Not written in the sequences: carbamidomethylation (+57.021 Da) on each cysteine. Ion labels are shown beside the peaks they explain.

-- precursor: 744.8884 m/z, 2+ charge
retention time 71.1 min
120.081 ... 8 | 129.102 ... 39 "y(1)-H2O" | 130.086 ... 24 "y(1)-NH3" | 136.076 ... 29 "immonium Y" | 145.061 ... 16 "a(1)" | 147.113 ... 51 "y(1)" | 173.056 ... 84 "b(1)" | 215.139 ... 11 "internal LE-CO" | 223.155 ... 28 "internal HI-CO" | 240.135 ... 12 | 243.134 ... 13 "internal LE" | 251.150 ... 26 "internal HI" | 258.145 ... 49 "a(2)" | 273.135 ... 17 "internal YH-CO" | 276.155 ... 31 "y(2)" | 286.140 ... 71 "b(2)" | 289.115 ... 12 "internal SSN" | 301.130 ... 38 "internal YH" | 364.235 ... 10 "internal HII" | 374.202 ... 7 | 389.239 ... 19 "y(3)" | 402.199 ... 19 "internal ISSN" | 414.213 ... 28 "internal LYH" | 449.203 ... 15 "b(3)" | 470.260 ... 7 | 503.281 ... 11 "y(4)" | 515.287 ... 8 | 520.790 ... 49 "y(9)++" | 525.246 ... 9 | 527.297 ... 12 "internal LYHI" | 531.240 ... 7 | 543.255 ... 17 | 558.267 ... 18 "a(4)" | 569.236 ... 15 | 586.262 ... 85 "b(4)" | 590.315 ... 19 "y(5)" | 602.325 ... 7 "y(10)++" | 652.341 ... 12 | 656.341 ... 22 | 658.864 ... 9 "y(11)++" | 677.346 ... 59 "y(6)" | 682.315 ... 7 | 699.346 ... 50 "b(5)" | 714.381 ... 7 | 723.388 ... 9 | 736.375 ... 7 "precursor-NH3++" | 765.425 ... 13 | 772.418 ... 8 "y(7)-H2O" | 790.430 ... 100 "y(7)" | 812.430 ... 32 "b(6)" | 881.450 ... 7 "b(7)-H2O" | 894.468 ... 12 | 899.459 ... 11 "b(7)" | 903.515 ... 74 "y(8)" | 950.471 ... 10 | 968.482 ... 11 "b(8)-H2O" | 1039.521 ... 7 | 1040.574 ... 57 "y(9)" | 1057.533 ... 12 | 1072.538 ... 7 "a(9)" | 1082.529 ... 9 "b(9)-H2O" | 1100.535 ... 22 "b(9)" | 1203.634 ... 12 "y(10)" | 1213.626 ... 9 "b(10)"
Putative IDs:
  [+43.0058]-ELYHIISSNLEK, 0.99
Elemental formula: C66H105N17O22; Theoretical neutral mass: 1487.7620 Da; Mass error: +0.2 ppm; Cleavages seen: 11 of 11; Protein: Proteasome activator complex subunit 2 (PSME2, Q9UL46); Protein positions: 215-226; Species: Homo sapiens; Observed mass: 1487.762 Da

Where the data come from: Sample from Homo sapiens. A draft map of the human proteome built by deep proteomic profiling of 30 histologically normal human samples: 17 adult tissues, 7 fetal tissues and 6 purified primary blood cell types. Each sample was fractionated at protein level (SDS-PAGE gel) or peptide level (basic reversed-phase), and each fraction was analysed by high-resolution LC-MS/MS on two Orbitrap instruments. MS2 fragmentation method: HCD.